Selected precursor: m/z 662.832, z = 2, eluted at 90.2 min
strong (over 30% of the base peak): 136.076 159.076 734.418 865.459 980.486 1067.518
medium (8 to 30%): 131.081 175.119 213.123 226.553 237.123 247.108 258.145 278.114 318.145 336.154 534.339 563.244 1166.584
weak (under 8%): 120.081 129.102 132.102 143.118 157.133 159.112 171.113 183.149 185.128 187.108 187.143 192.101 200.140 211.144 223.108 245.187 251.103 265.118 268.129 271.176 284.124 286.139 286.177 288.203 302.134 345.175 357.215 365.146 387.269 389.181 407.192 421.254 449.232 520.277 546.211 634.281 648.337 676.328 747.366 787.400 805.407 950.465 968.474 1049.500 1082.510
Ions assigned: 175.119 [y1 +R] | 288.203 [y2 +L] | 387.269 [y3 +V] | 534.339 [y4 +F] | 734.418 [y6 +AE] | 865.459 [y7 +M] | 980.486 [y8 +D] | 1067.518 [y9 +S] | 1166.584 [y10 +V] | 159.076 [b2 +SA] | 258.145 [b3 +V] | 345.175 [b4 +S] | 271.176 [y2-NH3] | 1049.500 [y9-H2O] | 131.081 [a2] | 143.118 [AV-CO internal] | 159.112 [VS-CO internal] | 171.113 [AV internal] | 187.108 [VS internal] | 284.124 [VSD-H2O internal] | 302.134 [VSD internal] | 120.081 [Imm-F]
Proposed sequence: SAVSDMAEFVLR
Probability: 99%
Next best: none
Modified residues: none; Matched intensity: 58%; Backbone bonds with an ion: 9 of 11; From protein: Acetamidase/formamidase (Ferpe_0150, H9U9W0); Organism: Fervidobacterium pennivorans; Residues the ladder does not order: S1-A2, A7-E8

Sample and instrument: The biological source of the sample is Fervidobacterium pennivorans DSM 9078. For digestion, trypsin was used. The instrument in this experiment was Orbitrap Exploris 480.